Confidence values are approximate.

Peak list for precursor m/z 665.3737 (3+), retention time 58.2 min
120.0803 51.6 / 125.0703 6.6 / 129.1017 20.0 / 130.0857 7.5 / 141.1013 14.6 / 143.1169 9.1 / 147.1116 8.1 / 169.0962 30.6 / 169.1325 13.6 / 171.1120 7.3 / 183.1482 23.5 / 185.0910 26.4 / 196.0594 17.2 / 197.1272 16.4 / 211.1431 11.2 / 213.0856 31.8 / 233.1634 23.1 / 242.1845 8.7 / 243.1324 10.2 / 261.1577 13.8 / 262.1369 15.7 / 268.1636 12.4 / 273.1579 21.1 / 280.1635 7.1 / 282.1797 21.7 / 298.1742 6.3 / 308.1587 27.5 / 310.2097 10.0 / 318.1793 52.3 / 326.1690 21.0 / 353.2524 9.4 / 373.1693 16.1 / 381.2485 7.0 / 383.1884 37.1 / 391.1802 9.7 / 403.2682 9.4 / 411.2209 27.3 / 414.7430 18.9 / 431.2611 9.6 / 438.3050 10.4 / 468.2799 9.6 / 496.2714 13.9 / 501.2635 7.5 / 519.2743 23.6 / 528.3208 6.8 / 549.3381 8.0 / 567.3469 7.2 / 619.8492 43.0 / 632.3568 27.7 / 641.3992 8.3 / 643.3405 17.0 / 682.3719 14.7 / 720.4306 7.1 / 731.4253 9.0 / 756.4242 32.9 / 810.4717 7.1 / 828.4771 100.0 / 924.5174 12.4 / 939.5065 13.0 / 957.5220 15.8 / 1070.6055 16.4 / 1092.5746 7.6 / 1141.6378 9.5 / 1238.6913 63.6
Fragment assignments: 147.1116 y1 +K, 262.1369 y2 +D, 391.1802 y3 +E, 519.2743 y4 +K, 632.3568 y5 +I, 731.4253 y6 +V, 828.4771 y7 +P, 414.7430 y7++, 957.5220 y8 +E, 1070.6055 y9 +L, 1141.6378 y10 +A, 1238.6913 y11 +P, 619.8492 y11++, 213.0856 b2 +N(deam)P, 326.1690 b3 +I, 383.1884 b4 +G, 496.2714 b5 +I, 643.3405 b6 +F, 756.4242 b7 +L, 924.5174 b9 +PA, 129.1017 y1-H2O, 130.0857 y1-NH3, 373.1693 y3-H2O, 501.2635 y4-H2O, 810.4717 y7-H2O, 939.5065 y8-H2O, 196.0594 b2-NH3, 308.1587 b3-H2O, 185.0910 a2, 298.1742 a3, 468.2799 a5, 141.1013 int. PA-CO, 143.1169 int. IG-CO, 169.0962 int. PA, 169.1325 int. PV-CO, 171.1120 int. IG, 183.1482 int. PI-CO, 197.1272 int. PV, 211.1431 int. PI, 233.1634 int. IF-CO, 242.1845 int. IK, 243.1324 int. LE, 261.1577 int. IF, 268.1636 int. PIG, 282.1797 int. LPA, 310.2097 int. PVI, 318.1793 int. GIF, 381.2485 int. PIGI, 411.2209 int. PALE, 431.2611 int. IGIF, 438.3050 int. PVIK, 567.3469 int. PVIKE, 641.3992 int. PIGIFL, 682.3719 int. PVIKED, 120.0803 imm F
First choice: N(deam)PIGIFLPALEPVIKEDK
Confidence: 99%
Molecular formula: C94H152N20O27 | Calculated mass: 1993.1136 Da | Mass error: -7.2 ppm | Species: Homo sapiens | Measured neutral mass: 1993.099 Da | Stretches of unproven order: N1-P2

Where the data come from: Species sampled: Homo sapiens. Fragmentation | HCD.